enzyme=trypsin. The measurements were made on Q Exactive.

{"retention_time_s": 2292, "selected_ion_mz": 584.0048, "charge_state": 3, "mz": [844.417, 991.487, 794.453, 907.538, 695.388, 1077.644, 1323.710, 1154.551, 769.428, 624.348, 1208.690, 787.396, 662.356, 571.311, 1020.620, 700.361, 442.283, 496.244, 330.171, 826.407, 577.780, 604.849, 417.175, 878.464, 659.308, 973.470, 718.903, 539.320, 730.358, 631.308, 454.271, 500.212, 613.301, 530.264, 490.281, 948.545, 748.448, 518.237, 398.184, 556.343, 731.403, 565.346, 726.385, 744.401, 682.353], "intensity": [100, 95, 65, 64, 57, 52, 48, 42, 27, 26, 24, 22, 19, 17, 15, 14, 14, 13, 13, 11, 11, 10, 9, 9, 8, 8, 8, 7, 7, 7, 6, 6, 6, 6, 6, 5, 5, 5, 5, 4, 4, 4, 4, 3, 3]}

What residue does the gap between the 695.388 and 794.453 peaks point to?
A difference of 99.065 is observed; it matches valine (V), residue mass 99.068.

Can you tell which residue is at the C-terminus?
R (arginine).

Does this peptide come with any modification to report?
No modification to report.

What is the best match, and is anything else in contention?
{"VITLDMGLLVAGTKYR": "very strong, 99%"}

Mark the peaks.
624.348 is y(5), 695.388 is y(6), 794.453 is y(7), 907.538 is y(8), 454.271 is y(8)++, 1020.620 is y(9), 1077.644 is y(10), 539.320 is y(10)++, 1208.690 is y(11), 604.849 is y(11)++, 1323.710 is y(12), 662.356 is y(12)++, 718.903 is y(13)++, 769.428 is y(14)++

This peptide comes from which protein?
Chaperone protein ClpC1, chloroplastic (CLPC1, Q9FI56), residues 333 to 348; number of other genes with the same peptide: 4.

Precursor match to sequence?
The mass error is +3.8 ppm, as the calculated m/z is 584.0026.

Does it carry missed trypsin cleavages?
Cleavage did not occur after K14; the total is 1.